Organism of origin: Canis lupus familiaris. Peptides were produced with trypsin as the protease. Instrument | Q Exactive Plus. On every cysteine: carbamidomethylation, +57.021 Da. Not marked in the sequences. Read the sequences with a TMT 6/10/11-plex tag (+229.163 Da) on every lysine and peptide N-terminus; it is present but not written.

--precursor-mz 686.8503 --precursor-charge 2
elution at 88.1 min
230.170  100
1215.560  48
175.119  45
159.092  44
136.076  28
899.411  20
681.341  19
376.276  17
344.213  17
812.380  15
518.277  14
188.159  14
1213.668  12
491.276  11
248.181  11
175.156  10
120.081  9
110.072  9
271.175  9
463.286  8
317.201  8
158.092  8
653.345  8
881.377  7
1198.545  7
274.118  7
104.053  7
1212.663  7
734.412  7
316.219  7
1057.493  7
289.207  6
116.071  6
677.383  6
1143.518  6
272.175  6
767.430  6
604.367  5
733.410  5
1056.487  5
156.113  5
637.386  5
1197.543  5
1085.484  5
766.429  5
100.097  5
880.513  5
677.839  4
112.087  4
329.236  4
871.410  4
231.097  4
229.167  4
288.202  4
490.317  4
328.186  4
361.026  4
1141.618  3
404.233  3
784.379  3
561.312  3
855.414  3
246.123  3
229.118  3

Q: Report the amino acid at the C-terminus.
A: R = arginine.

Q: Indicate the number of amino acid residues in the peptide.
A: Number of residues: 9.

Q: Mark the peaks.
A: 175.119 = y1 +R, 288.202 = y2 +I, 561.312 = y4 +SW, 855.414 = y6 +YM, 1056.487 = y8 +SN, 317.201 = b1 +S, 404.233 = b2 +S, 518.277 = b3 +N, 681.341 = b4 +Y, 812.380 = b5 +M, 899.411 = b6 +S, 1085.484 = b7 +W, 158.092 = y1-NH3, 271.175 = y2-NH3, 289.207 = a1, 653.345 = a4, 784.379 = a5, 871.410 = a6, 1057.493 = a7, 677.839 = precursor-H2O^2, 104.053 = immonium M, 112.087 = immonium R-NH3, 136.076 = immonium Y, 159.092 = immonium W, 230.170 = whole tag

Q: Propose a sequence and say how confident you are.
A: SSNYMSWIR
Confidence in the match: confident
Also possible: -

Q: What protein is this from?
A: Ig-like domain-containing protein (A0A8I3P4U4), residues 49 to 57 (other genes whose proteins hold it: 5).

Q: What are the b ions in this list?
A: b1, b2, b3, b4, b5, b6 and b7.

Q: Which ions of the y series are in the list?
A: y1, y2, y4, y6 and y8.